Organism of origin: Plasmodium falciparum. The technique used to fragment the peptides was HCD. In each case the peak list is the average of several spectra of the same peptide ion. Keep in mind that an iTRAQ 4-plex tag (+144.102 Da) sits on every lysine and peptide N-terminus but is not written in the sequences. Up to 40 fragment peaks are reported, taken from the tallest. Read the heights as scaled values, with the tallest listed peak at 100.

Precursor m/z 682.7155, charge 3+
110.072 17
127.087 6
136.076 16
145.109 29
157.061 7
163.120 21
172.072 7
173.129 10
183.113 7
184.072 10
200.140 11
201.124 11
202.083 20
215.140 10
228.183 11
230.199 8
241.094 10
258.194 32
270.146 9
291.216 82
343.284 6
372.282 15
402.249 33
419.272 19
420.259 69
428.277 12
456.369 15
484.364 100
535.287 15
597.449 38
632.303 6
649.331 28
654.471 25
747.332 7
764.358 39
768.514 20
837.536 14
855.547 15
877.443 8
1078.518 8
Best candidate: LIILGNSLSNIDNDEK (firm)
Modifications: only the fixed ones | Elemental formula: C83[13C]6H152N22[15N]2O30 | Share of listed intensity explained: 80% | Cleavages seen: 13 of 15 | Order not fixed by the main ion series: S9-N10
Annotated peaks:
110.072 17 ?
127.087 6 ?
136.076 16 ?
145.109 29 whole tag
157.061 7 ?
163.120 21 ?
172.072 7 int GN
173.129 10 int SL-CO
183.113 7 int SL-H2O
184.072 10 int NS-H2O
200.140 11 ?
201.124 11 int SL
202.083 20 int NS
215.140 10 ?
228.183 11 ?
230.199 8 a1+
241.094 10 ?
258.194 32 b1+
270.146 9 ?
291.216 82 y1+
343.284 6 a2+
372.282 15 ?
402.249 33 y2-H2O+
419.272 19 ?
420.259 69 y2+
428.277 12 ?
456.369 15 a3+
484.364 100 b3+
535.287 15 y3+
597.449 38 b4+
632.303 6 y4-NH3+
649.331 28 y4+
654.471 25 b5+
747.332 7 y5-NH3+
764.358 39 y5+
768.514 20 b6+
837.536 14 b7-H2O+
855.547 15 b7+
877.443 8 y6+
1078.518 8 y8+